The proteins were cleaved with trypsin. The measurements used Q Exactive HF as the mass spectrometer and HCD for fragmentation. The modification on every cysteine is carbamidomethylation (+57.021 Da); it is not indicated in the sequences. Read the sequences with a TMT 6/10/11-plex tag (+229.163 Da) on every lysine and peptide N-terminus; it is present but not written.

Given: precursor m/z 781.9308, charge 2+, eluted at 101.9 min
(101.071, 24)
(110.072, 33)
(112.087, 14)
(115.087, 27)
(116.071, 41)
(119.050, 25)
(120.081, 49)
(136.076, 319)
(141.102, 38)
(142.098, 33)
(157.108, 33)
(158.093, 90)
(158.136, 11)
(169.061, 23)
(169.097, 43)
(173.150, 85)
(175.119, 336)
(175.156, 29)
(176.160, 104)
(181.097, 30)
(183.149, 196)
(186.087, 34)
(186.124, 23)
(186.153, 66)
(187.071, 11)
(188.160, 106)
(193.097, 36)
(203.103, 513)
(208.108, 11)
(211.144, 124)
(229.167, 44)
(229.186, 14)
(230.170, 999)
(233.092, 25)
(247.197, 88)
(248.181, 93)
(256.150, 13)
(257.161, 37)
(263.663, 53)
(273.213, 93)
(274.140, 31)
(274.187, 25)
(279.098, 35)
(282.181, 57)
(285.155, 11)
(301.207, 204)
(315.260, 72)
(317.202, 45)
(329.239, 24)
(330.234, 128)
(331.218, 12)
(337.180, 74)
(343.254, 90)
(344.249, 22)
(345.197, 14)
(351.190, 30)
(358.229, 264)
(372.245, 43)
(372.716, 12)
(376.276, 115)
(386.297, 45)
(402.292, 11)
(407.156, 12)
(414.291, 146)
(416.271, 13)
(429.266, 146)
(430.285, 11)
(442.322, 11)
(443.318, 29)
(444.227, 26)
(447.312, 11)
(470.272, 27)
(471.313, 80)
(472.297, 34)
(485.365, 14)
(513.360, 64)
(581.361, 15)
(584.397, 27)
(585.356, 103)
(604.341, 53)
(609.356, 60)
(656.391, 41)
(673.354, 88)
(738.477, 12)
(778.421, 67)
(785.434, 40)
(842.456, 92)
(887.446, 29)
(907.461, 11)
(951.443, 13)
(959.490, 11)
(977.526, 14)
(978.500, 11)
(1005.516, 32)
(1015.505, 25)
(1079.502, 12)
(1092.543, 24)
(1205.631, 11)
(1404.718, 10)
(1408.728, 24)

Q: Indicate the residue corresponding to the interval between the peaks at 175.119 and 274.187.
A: Between the peaks lies a gap of 99.068, matching valine (V), for which the residue mass is 99.068.

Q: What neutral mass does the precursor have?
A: Take the m/z, subtract 1.00728, multiply what remains by 2, and you get 1561.847 Da.

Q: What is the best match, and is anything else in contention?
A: {"QLNAEGFSNVVR": 0.99}

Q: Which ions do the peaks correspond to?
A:
immonium Q 101.071
immonium R-NH3 112.087
immonium F 120.081
y1-H2O 157.108
y1-NH3 158.093
y1 175.119
whole tag 230.170
y2-NH3 257.161
y2 274.187
a1 330.234
b1 358.229
a2 443.318
y4-NH3 470.272
b2 471.313
b3 585.356
b4 656.391
y7 778.421
b5 785.434
b6 842.456
y8 907.461
y9 978.500
y10 1092.543
y11 1205.631

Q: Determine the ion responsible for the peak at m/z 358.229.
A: It is b1 at m/z 358.229: the first residue (Q), charge 1+.